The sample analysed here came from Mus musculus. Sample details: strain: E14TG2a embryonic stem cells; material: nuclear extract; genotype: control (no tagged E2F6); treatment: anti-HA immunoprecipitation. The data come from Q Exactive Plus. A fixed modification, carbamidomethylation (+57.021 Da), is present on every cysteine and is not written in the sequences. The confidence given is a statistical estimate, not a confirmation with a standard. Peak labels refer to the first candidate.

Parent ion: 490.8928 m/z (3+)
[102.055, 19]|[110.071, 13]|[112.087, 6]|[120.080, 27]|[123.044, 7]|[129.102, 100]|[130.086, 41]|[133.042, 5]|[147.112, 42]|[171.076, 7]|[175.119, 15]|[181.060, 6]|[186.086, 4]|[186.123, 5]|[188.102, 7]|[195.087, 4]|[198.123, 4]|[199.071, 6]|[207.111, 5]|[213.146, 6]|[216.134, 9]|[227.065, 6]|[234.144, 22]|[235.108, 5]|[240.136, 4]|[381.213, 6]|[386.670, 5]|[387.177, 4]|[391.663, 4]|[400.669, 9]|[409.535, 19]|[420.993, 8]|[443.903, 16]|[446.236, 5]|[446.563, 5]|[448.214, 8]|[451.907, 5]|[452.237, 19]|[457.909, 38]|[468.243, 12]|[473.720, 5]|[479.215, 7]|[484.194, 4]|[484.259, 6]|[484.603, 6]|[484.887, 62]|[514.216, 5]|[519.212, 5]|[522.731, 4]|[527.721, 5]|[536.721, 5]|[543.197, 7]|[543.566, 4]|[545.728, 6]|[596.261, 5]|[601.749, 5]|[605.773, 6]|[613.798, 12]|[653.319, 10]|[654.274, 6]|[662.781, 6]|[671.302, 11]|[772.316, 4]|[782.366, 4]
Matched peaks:
m/z 102.055: a1
m/z 112.087: immonium R-17
m/z 120.080: immonium F
m/z 129.102: y1-18
m/z 130.086: y1-17
m/z 133.042: immonium C(cam)
m/z 147.112: y1
m/z 186.086: internal-NA
m/z 207.111: internal-SF-28
m/z 216.134: y2-18
m/z 227.065: b2-18
m/z 234.144: y2
m/z 235.108: internal-SF
m/z 381.213: y3
m/z 400.669: b6-18^2+
m/z 409.535: y10^3+
m/z 468.243: y4
m/z 484.887: precursor-18^3+
m/z 536.721: b9-18^2+
m/z 543.197: b4-18
m/z 545.728: b9^2+
m/z 613.798: y10^2+
m/z 653.319: y6
m/z 654.274: b11-17^2+
m/z 662.781: b11^2+
m/z 782.366: y7
Call: EDCRKENASFSK
Reliability: 99%
Elemental formula: C59H95N19O23S; Calculated mass: 1469.6569 Da; Precursor mass error: -0.2 ppm; Bond coverage: 7 of 11; Residues whose order the peaks leave open: E1-D2, C3-K5, N7-A8